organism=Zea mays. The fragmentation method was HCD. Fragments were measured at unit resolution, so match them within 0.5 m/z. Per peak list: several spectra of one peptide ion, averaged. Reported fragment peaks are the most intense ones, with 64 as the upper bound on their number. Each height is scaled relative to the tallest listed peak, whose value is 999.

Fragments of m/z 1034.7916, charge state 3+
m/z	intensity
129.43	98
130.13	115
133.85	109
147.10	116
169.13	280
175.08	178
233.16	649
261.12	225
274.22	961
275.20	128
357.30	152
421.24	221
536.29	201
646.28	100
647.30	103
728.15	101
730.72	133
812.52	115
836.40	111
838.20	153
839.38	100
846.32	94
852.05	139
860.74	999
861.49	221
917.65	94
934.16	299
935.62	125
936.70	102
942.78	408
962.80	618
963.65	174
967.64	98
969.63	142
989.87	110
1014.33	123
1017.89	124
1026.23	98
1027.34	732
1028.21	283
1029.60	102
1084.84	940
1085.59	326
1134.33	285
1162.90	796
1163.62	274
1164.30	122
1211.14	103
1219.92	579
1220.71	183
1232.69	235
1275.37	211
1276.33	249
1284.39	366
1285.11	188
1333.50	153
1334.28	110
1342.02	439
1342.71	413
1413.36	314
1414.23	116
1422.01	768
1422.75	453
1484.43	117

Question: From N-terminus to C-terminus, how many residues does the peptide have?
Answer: 27 residues.

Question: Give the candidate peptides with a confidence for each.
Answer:
- M[Oxidation]IC[Carbamidomethyl]DENGVDEGFPYARPTVC[Carbamidomethyl]ELSGDVR 99%

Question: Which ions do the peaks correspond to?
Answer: y15++ = 860.74; y2 = 274.22; y19++ or b19++ = 1084.84; y21++ = 1162.90; y25++ = 1422.01; y18++ = 1027.34; a2 = 233.16; y17++ = 962.80; y22++ = 1219.92; y24++ = 1342.02; y23++ = 1284.39; y16++ = 934.16; y20++ = 1134.33; y11 = 1232.69; b2 = 261.12; b3 = 421.24; y23-H2O++ = 1275.37; b4 = 536.29; y1 = 175.08; y13++ = 730.72; y8 or b8 = 935.62; b7 = 836.40; b5-H2O = 647.30; y6 = 646.28; b18-H2O++ = 1026.23

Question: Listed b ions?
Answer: b2, b3, b4 and b7.